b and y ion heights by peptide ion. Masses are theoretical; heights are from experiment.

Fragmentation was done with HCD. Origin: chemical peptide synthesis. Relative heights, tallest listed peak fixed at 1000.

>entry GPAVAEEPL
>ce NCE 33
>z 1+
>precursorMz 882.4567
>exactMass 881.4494
"Product m/z","relative abundance","ion"
"132.102","121","y1"
"155.081","213","b2"
"226.119","963","b3"
"229.155","1000","y2"
"325.187","308","b4"
"358.197","37","y3"
"396.224","180","b5"
"525.267","278","b6"
"654.309","217","b7"
"657.345","8","y6"
"751.362","12","b8"

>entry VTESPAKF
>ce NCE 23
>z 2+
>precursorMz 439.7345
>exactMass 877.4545
"Product m/z","relative abundance","ion"
"166.086","122","y1"
"201.123","737","b2"
"231.639","22","y4++"
"294.181","62","y2"
"330.166","37","b3"
"339.676","23","y6++"
"357.195","27","b7++"
"365.218","16","y3"
"390.200","160","y7++"
"417.198","71","b4"
"462.271","260","y4"
"514.251","10","b5"
"549.303","375","y5"
"585.288","46","b6"
"678.346","1000","y6"
"713.383","59","b7"
"779.393","534","y7"

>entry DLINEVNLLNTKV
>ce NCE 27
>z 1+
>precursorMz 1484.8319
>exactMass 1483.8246
"Product m/z","relative abundance","ion"
"456.245","159","b4"
"461.272","245","y4"
"574.356","399","y5"
"585.288","324","b5"
"684.356","278","b6"
"687.440","289","y6"
"798.399","349","b7"
"801.483","462","y7"
"900.551","218","y8"
"911.483","1000","b8"
"1024.567","373","b9"
"1138.610","143","b10"
"1143.637","139","y10"
"1239.658","251","b11"

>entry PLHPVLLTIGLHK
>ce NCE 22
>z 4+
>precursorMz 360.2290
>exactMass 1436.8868
"Product m/z","relative abundance","ion"
"142.589","10","y2++"
"147.113","45","y1"
"174.605","26","b3++"
"199.132","17","y3++"
"227.642","130","y4++"
"272.666","64","b5++"
"284.172","168","y2"
"329.208","232","b6++"
"334.708","18","y6++"
"348.203","183","b3"
"364.238","309","y10+++"
"385.750","240","b7++"
"391.250","25","y7++"
"397.256","83","y3"
"436.274","378","b8++"
"447.619","20","y12+++"
"447.792","57","y8++"
"454.277","1000","y4"
"544.324","118","b5"
"545.853","58","y10++"
"567.361","175","y5"
"657.408","303","b6"
"668.409","136","y6"
"770.492","291","b7"
"781.493","21","y7"
"871.540","49","b8"

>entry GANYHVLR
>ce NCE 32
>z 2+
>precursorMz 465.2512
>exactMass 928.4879
"Product m/z","relative abundance","ion"
"129.066","265","b2"
"175.119","413","y1"
"243.109","320","b3"
"262.669","282","y4++"
"288.203","283","y2"
"344.200","211","y5++"
"387.271","542","y3"
"401.222","278","y6++"
"436.741","123","y7++"
"524.330","1000","y4"
"543.231","105","b5"
"642.299","52","b6"
"687.394","410","y5"
"755.383","36","b7"
"801.437","277","y6"

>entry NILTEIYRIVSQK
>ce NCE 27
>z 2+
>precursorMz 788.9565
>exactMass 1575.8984
"Product m/z","relative abundance","ion"
"147.113","190","y1"
"228.134","854","b2"
"275.171","182","y2"
"341.218","443","b3"
"362.203","882","y3"
"442.266","162","b4"
"461.272","145","y4"
"502.282","99","b8++"
"558.824","86","b9++"
"571.309","138","b5"
"574.356","110","y5"
"608.358","27","b10++"
"618.851","253","y10++"
"675.393","1000","y11++"
"684.393","119","b6"
"730.457","178","y6"
"731.935","132","y12++"
"893.520","457","y7"
"1003.557","187","b8"
"1006.604","294","y8"
"1116.641","223","b9"
"1135.647","323","y9"
"1215.710","748","b10"
"1236.695","744","y10"
"1302.742","234","b11"
"1349.779","480","y11"
"1430.800","228","b12"

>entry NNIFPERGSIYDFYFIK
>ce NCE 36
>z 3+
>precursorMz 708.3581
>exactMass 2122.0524
"Product m/z","relative abundance","ion"
"147.113","405","y1"
"229.093","1000","b2"
"260.197","362","y2"
"342.177","315","b3"
"407.265","226","y3"
"570.329","96","y4"
"717.397","157","y5"
"817.914","311","y13++"
"832.424","45","y6"
"891.448","216","y14++"
"947.991","44","y15++"
"995.487","70","y7"